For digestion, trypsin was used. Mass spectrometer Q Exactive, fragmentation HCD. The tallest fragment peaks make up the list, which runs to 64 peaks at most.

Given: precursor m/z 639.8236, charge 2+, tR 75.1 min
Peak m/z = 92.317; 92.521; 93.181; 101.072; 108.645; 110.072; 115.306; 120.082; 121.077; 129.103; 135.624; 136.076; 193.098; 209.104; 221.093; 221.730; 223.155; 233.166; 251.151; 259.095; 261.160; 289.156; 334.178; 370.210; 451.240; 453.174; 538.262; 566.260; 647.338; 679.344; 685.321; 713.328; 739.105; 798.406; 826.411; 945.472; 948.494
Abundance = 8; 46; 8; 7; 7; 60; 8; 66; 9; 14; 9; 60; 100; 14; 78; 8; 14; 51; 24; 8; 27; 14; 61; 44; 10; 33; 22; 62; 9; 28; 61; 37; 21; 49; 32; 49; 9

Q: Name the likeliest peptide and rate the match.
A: GYIFIDEAHIT (99%)

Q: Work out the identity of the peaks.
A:
370.210,y3
685.321,y6
798.406,y7
945.472,y8
221.093,b2
334.178,b3
193.098,a2
209.104,internal AH
223.155,internal HI-28
233.166,internal IF-28
251.151,internal HI
261.160,internal IF
453.174,internal DEAH
110.072,imm H
120.082,imm F
136.076,imm Y

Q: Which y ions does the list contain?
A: y3, y6, y7 and y8.

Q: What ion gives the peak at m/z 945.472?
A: That's y8 at m/z 945.472, in other words the last 8 residues (FIDEAHIT), charge 1+.